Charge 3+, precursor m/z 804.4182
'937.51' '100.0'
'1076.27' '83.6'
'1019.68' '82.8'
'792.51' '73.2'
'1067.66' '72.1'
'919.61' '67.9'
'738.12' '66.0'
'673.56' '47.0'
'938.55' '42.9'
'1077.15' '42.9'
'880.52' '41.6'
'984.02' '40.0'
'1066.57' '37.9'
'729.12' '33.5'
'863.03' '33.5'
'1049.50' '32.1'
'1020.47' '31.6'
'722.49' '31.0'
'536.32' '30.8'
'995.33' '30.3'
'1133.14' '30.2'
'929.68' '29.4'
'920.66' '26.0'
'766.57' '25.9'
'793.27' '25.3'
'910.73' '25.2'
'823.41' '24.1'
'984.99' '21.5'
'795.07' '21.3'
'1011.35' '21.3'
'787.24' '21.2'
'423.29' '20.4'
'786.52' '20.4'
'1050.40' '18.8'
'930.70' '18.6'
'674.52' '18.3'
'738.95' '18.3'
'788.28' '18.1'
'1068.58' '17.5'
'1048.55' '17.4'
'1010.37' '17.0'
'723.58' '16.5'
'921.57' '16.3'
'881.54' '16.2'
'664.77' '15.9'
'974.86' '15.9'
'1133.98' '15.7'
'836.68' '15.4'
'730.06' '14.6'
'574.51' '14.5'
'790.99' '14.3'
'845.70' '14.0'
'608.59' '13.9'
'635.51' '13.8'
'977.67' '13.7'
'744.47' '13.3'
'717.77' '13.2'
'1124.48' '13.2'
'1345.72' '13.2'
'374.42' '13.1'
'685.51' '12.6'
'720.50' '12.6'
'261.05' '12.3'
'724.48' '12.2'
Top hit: FLIAELDKDNGEEGGTSVIYLK 0.99
Mods: none; Chemical formula: C108H171N25O37; Bonds covered: 13 of 21; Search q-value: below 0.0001; Stretches of unproven order: F1-L2, D7-E12, Y20-K22
Peak assignments: b2 261.05; y3 423.29; y4 536.32; y5 635.51; b12++ 673.56; y20+++ 717.77; y6 722.49; y6 iso1 723.58; b13++ 738.12; b14++ 766.57; b15++ 795.07; y7 823.41; b16++ 845.70; y16++ 863.03; y8 880.52; y8 iso1 881.54; y17++ 919.61; b18-H2O++ 929.68; y9 937.51; y18++ 984.02; b19++ 995.33; y19++ 1019.68; y10-H2O 1048.55; y10-NH3 1049.50; y10-NH3 iso1 1050.40; y10 1066.57; y20++ 1076.27; b12 1345.72

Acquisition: Species listed for the study: Bathymodiolus thermophilus and Bathymodiolus azoricus. Recorded for this sample: material: gill tissue. The proteins underwent trypsin digestion. Expect fragment mass errors of up to 0.5 m/z.